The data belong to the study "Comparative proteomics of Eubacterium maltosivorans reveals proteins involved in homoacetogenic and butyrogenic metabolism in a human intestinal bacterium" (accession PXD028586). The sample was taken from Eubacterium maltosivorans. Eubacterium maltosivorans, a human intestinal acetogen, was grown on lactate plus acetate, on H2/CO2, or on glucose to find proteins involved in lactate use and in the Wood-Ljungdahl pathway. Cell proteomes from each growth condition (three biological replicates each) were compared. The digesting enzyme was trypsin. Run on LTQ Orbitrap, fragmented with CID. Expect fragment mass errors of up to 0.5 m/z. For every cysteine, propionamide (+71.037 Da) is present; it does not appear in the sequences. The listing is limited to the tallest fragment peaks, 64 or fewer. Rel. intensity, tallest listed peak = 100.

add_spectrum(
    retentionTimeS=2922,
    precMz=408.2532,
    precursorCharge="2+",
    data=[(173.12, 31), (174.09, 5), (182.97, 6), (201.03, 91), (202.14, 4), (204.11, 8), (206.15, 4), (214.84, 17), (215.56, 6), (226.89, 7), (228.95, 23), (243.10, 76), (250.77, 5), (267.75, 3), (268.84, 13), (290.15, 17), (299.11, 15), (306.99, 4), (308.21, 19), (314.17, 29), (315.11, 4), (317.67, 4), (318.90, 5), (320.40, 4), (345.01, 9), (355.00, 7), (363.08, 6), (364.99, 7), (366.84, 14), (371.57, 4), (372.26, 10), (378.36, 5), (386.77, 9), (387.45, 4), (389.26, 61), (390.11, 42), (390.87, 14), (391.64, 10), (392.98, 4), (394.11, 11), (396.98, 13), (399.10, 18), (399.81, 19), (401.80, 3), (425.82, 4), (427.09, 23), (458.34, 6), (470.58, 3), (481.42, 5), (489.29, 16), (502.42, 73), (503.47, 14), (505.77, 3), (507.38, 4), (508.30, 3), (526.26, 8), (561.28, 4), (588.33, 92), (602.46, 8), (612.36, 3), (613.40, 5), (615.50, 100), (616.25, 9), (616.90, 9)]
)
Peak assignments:
- y(2) +DR, 290.15
- y(3) +V, 389.26
- y(4) +L, 502.42
- y(5) +I, 615.50
- y(5)^2+, 308.21
- b(2) +SL, 201.03
- b(3) +I, 314.17
- b(5) +LV, 526.26
- y(3)-NH3, 372.26
- a(2), 173.12
- y(4) isotope, 503.47
Likeliest peptide: SLILVDR - confident
Modifications: none | Elemental formula: C36H66N10O11 | Calculated monoisotopic mass: 814.4913 Da | Mass error: +0.7 ppm | Share of listed intensity explained: 42% | Bonds covered: 4 of 6 | Order not shown by the fragments: S1-L2, D6-R7